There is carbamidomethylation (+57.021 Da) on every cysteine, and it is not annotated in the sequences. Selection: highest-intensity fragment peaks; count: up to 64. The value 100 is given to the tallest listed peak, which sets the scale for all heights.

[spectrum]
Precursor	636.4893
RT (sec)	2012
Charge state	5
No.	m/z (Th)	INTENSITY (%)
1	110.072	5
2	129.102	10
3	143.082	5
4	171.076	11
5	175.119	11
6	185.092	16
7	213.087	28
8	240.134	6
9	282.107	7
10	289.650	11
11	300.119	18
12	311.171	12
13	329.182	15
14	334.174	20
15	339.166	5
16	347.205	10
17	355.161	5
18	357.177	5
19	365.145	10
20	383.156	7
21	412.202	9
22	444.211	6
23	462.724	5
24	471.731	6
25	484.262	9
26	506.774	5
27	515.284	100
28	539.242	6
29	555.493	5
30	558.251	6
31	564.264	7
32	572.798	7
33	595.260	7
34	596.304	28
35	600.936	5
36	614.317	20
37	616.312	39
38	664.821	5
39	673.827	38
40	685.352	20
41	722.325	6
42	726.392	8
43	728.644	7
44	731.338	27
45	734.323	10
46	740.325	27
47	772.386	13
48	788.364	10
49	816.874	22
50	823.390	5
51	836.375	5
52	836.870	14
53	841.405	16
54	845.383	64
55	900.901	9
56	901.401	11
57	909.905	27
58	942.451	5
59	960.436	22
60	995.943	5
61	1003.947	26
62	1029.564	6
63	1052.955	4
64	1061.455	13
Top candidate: KEAPSTASSTPDSTEGGNDDSDFRELHTAR [secure]
Molecular formula: C128H200N40O55 | Theoretical neutral mass: 3177.4083 Da | Error: +0.6 ppm | Matched intensity: 84% | Protein's organism: Homo sapiens | Order taken from the database: K1-A3, P4-T6, S9-T10, F23-R24, E25-L26, T28-A29
Fragment matches:
* 175.119 = y1 +R
* 347.205 = y3 +TA
* 484.262 = y4 +H
* 726.392 = y6 +EL
* 1029.564 = y8 +FR
* 515.284 = y8^2
* 572.798 = y9^2 +D
* 616.312 = y10^2 +S
* 673.827 = y11^2 +D
* 731.338 = y12^2 +D
* 788.364 = y13^2 +N
* 816.874 = y14^2 +G
* 845.383 = y15^2 +G
* 909.905 = y16^2 +E
* 960.436 = y17^2 +T
* 1003.947 = y18^2 +S
* 1061.455 = y19^2 +D
* 740.325 = y20^3 +P
* 329.182 = b3 +KEA
* 614.317 = b6 +PST
* 685.352 = b7 +A
* 772.386 = b8 +S
* 506.774 = y8-NH3^2
* 664.821 = y11-H2O^2
* 836.375 = y15-H2O^2
* 836.870 = y15-NH3^2
* 900.901 = y16-H2O^2
* 901.401 = y16-NH3^2
* 1052.955 = y19-NH3^2
* 240.134 = b2-H2O
* 311.171 = b3-H2O
* 596.304 = b6-H2O
* 334.174 = b7-H2O^2
* 841.405 = b9-H2O
* 942.451 = b10-H2O
* 471.731 = b10-H2O^2
* 185.092 = PS internal
* 213.087 = PD internal
* 282.107 = PDS-H2O internal
* 300.119 = PDS internal
* 357.177 = APST internal
* 444.211 = PSTAS internal
* 110.072 = immonium H

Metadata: The sample material stems from Homo sapiens. Which fragmentation method? HCD.